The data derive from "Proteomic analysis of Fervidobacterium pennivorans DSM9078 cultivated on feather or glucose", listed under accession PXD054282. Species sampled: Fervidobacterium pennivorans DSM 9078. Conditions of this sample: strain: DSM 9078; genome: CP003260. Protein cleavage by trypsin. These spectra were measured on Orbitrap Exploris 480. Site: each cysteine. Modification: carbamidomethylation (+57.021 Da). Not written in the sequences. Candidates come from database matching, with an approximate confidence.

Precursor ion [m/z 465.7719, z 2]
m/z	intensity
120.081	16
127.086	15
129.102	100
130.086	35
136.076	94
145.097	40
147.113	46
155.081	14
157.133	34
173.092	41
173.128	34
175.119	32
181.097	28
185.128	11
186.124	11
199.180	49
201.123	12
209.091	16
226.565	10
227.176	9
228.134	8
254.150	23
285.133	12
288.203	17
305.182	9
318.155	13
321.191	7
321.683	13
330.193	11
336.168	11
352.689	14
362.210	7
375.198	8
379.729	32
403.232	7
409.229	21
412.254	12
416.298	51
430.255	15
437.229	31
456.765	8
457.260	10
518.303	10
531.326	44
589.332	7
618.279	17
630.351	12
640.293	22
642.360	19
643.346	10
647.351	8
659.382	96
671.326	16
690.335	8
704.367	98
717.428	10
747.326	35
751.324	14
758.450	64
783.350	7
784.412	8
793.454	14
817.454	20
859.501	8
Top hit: ATVQDLRK
Match probability: 99%
Next best: nothing close
Modifications: none
Molecular formula: C39H71N13O13
Precursor mass error: -0.2 ppm
Share of listed intensity explained: 44%
Bond coverage: 6 of 7
From protein: DNA replication and repair protein RadC (Ferpe_0598, H9UB35)
Protein positions: 59-66
Taxon: Fervidobacterium pennivorans
Observed mass: 929.529 Da
Marked peaks: y1-H2O (129.102); y5 (659.382); y6 (758.450); y3 (416.298); y1 (147.113); y4 (531.326); b2 (173.092); a2 (145.097); y1-NH3 (130.086); y6++ (379.729); b3-H2O (254.150); y5-NH3 (642.360); y7++ (430.255); b2-H2O (155.081); y5-NH3++ (321.683); y5++ (330.193); precursor-NH3++ (457.260); precursor-H2O++ (456.765); y7 (859.501); y5-H2O++ (321.191)